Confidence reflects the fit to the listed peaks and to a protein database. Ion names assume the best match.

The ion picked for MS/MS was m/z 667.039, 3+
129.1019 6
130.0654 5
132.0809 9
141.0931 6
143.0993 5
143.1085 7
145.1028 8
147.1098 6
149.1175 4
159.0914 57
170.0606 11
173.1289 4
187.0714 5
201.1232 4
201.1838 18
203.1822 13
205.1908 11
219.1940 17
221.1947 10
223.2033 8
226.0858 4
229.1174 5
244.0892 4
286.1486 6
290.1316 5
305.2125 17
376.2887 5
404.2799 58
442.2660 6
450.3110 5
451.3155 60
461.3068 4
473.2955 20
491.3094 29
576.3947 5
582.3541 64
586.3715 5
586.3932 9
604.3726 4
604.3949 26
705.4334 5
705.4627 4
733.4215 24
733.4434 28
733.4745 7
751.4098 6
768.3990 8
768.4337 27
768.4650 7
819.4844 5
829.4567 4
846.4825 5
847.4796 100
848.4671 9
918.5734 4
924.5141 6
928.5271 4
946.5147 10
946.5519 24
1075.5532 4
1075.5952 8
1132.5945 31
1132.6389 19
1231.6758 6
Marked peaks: immonium W = 159.0914; internal SL-CO = 173.1289; internal EG = 187.0714; internal SL = 201.1232; internal VE = 229.1174; internal EN = 244.0892; cleaved tag = 305.2125; a1 = 376.2887; b1 = 404.2799; y1 = 451.3155; b2-H2O = 473.2955; b2 = 491.3094; a3 = 576.3947; y2 = 582.3541; b3 = 604.3949; b4 = 733.4434; y3-NH3 = 751.4098; y3 = 768.4337; a5 = 819.4844; b5-H2O = 829.4567; b5 = 847.4796; y5 = 924.5141; b6-H2O = 928.5271; b6 = 946.5519; b7 = 1075.5952; b8 = 1132.5945; b9 = 1231.6758
Hits:
#1 [iTRAQ8plex]-VSLENVEGVWMK[iTRAQ8plex] 99%
Mods: an iTRAQ 8-plex tag on the N-terminus and an iTRAQ 8-plex tag on K12 | Calculated monoisotopic mass: 1998.1070 Da | Share of listed intensity explained: 67% | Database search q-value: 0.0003 | Organism: Felis catus | Observed mass: 1998.095 Da

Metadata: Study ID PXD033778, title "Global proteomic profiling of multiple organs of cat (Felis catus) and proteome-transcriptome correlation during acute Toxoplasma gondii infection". The sample analysed here came from Felis catus. Sample conditions: time: 7 days post-infection. Proteins were cut into peptides with trypsin. The spectra were recorded on TripleTOF 5600.